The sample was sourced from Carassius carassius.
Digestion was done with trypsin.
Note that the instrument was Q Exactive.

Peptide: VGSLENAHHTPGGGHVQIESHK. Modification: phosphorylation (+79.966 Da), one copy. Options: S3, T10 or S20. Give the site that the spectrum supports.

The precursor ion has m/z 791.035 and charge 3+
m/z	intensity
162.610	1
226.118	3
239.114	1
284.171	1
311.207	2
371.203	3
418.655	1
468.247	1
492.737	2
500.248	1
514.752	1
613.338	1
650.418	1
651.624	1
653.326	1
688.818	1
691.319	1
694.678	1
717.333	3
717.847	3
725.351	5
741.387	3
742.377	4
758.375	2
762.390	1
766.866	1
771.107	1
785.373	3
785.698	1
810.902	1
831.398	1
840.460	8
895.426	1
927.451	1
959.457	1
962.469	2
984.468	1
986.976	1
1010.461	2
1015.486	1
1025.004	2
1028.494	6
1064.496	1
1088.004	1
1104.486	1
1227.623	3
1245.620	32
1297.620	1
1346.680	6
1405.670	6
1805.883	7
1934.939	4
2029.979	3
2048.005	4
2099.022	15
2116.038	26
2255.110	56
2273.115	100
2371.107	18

The location is S3: VGS(+79.97)LENAHHTPGGGHVQIESHK. Compatible with y(14)^2+ at 742.377, y(13) at 1346.680 and y(17) at 1805.883: S3. Not compatible: T10. The ion evidence from y(7) at 840.460, y(12) at 1245.620 and y(17) at 1805.883 matches a modified S3 and not a modification on S20.

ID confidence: firm
Assigned peaks: {"226.118": "b(3)-H3PO4", "284.171": "y(2)", "371.203": "y(3)", "468.247": "b(5)-H3PO4", "500.248": "y(4)", "514.752": "b(10)-H3PO4^2+", "613.338": "y(5)", "653.326": "b(7)-H3PO4", "717.333": "b(15)-H3PO4^2+", "741.387": "y(6)", "742.377": "y(14)^2+", "758.375": "prec-H3PO4^3+", "766.866": "b(16)-H3PO4^2+", "785.373": "prec-NH3^3+", "810.902": "y(15)^2+", "840.460": "y(7)", "927.451": "b(9)-H3PO4", "959.457": "y(18)-NH3^2+", "1015.486": "y(19)-H2O^2+", "1028.494": "b(10)-H3PO4", "1104.486": "b(21)-NH3^2+", "1227.623": "y(12)-H2O", "1245.620": "y(12)", "1346.680": "y(13)", "1805.883": "y(17)", "1934.939": "y(18)", "2029.979": "y(19)-H2O", "2048.005": "y(19)", "2371.107": "prec"}